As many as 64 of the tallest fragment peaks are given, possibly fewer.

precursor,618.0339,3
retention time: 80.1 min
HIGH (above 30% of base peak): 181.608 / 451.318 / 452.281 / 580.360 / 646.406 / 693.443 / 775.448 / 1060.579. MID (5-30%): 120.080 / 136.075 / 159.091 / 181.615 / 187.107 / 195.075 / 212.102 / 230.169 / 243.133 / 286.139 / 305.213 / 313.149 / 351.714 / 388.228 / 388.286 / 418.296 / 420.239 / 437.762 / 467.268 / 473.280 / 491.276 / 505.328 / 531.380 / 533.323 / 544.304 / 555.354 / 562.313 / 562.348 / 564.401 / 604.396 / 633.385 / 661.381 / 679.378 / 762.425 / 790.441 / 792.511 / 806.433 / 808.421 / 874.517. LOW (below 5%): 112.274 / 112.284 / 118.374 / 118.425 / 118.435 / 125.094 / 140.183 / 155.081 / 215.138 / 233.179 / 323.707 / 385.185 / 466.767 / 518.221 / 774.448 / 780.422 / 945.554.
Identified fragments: {"451.318": "y1 +K(+304.21)", "580.360": "y2 +E", "693.443": "y3 +L", "792.511": "y4 +V", "420.239": "b1 +(+304.21)-D", "533.323": "b2 +L", "646.406": "b3 +L", "775.448": "b4 +E", "874.517": "b5 +V", "945.554": "b6 +A", "1060.579": "b7 +D", "562.348": "y2-H2O", "505.328": "a2", "215.138": "internal LE-CO", "243.133": "internal LE", "286.139": "internal VAD", "305.213": "tag ion"}
Suggested sequence: (+304.21)-DLLEVADVLEK(+304.21)
P(correct): 0.99
Modified residues: a TMTpro tag on the N-terminus and a TMTpro tag on K11
Molecular formula: C71[13C]14H144N14[15N]4O26
Monoisotopic mass: 1851.0850 Da
Precursor error: -2.8 ppm
Explained intensity: 49%
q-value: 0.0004
Organism: Homo sapiens
Neutral mass: 1851.080 Da

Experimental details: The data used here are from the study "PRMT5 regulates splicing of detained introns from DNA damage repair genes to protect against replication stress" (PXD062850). In terms of species, the sample is from Homo sapiens. Conditions of this sample: material: Merkel cell carcinoma cells. The protein sample was treated with trypsin for digestion. Setup: Orbitrap Eclipse, HCD.